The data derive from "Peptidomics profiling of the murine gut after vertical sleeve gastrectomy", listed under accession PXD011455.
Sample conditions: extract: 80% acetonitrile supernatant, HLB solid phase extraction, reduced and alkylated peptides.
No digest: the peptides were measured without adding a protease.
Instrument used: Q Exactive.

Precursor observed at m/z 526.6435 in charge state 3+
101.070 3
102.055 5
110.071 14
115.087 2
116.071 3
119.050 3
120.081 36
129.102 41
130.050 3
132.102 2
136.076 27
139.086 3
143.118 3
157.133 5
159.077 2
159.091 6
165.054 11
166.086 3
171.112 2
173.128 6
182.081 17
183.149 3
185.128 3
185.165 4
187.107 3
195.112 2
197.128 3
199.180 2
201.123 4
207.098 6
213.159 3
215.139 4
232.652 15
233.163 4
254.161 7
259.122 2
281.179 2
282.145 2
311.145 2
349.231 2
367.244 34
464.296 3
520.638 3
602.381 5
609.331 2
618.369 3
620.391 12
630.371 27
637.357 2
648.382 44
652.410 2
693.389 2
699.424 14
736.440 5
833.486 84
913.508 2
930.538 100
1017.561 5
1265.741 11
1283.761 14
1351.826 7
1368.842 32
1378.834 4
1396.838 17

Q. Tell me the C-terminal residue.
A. Y, tyrosine.

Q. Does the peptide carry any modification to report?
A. No.

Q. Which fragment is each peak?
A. 182.081 is y1+ +Y | 736.440 is y6+ | 833.486 is y7+ +P | 930.538 is y8+ +P | 254.161 is b2+ +RP | 367.244 is b3+ +L | 464.296 is b4+ +P | 232.652 is b4++ | 281.179 is b5++ +P | 648.382 is b6+ +S | 1283.761 is b12+ | 1396.838 is b13+ +L | 913.508 is y8-NH3+ | 349.231 is b3-H2O+ | 630.371 is b6-H2O+ | 1265.741 is b12-H2O+ | 1378.834 is b13-H2O+ | 620.391 is a6+ | 1368.842 is a13+ | 520.638 is precursor-H2O+++ | 173.128 is int SL-CO | 187.107 is int VS | 195.112 is int PP | 197.128 is int PV | 201.123 is int SL | 282.145 is int PPS | 652.410 is int PVRVSL | 136.076 is immonium Y

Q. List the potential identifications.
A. RPLPPSPPVRVSLY
Assignment confidence: secure, 99%

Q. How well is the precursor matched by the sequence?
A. Using the theoretical m/z of 526.6436, one obtains an error of -0.2 ppm.

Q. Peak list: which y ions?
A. y1, y6, y7 and y8.

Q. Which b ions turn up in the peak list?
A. b2, b3, b4, b5, b6, b12 and b13.

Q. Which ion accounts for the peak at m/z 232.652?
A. The annotation at m/z 232.652 is b4++, which stands for the first 4 residues (RPLP), charge 2+.